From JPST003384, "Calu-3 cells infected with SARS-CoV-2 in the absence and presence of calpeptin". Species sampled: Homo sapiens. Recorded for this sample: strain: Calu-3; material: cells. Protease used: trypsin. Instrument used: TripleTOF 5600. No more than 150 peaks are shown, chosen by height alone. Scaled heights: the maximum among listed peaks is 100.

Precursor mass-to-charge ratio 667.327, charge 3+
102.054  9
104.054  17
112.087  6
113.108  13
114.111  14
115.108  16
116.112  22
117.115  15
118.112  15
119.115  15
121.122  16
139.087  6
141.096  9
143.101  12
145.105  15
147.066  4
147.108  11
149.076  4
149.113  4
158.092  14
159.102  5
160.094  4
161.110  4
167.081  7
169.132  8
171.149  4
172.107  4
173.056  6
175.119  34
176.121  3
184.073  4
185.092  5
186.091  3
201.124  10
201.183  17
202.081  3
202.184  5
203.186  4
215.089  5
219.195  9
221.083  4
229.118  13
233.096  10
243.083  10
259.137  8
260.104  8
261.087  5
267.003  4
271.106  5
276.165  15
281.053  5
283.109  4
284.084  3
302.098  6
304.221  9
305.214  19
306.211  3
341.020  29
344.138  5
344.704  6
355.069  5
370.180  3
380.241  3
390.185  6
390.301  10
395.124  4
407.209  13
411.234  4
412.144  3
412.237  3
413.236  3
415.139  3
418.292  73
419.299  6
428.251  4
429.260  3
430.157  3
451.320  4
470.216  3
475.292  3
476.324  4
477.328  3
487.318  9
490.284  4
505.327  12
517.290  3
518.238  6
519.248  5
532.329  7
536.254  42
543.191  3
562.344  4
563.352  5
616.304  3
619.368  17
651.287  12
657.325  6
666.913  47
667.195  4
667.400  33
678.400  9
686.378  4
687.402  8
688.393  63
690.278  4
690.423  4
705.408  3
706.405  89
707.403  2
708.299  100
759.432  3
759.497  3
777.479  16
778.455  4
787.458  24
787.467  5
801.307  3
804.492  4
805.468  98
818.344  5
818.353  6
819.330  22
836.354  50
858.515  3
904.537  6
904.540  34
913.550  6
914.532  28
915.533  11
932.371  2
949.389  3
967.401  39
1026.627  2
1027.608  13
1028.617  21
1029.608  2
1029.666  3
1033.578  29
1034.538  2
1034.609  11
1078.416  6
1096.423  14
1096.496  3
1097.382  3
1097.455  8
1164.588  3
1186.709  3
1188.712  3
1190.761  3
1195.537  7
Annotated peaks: immonium E 102.054 | immonium M 104.054 | immonium R-NH3 112.087 | reporter ion 113.108 | reporter ion 114.111 | reporter ion 115.108 | reporter ion 116.112 | reporter ion 117.115 | reporter ion 118.112 | reporter ion 119.115 | reporter ion 121.122 | y1-NH3+ 158.092 | int(GD) 173.056 | y1+ 175.119 | y1+ 13C 176.121 | int(SGG-H2O) 184.073 | int(VE-CO) 201.124 | int(SGG) 202.081 | int(VE) 229.118 | int(MT) 233.096 | y2-NH3+ 259.137 | int(MQ) 260.104 | y2+ 276.165 | int(GDE-H2O) 284.084 | int(GDE) 302.098 | cleaved tag 305.214 | y3-NH3+ 390.185 | a1+ 390.301 | y3+ 407.209 | b1+ 418.292 | b1+ 13C 419.299 | int(QGDE) 430.157 | b2-H2O+ 487.318 | b2+ 505.327 | y4-H2O+ 518.238 | y4+ 536.254 | b3+ 562.344 | b4+ 619.368 | y5+ 651.287 | b5-H2O+ 688.393 | y6-H2O+ 690.278 | b5+ 706.405 | b5+ 13C 707.403 | y6+ 708.299 | a6+ 777.479 | b6-H2O+ 787.458 | b6+ 805.468 | y7-H2O+ 818.344 | y7-NH3+ 819.330 | y7+ 836.354 | b7+ 904.540 | y8-H2O+ 949.389 | y8+ 967.401 | b8+ 1033.578 | y9-H2O+ 1078.416 | y9+ 1096.423
Putative IDs:
1. [+304.2054]-ISGGSVVEMQGDEMTR, probability 99%
Mods: an iTRAQ 8-plex tag on the N-terminus | Calculated monoisotopic mass: 1998.9657 Da | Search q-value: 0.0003 | Protein: Isocitrate dehydrogenase [NADP] cytoplasmic (IDH1, O75874) | Position in protein: 5-20 | Species: Homo sapiens | Precursor neutral mass: 1998.959 Da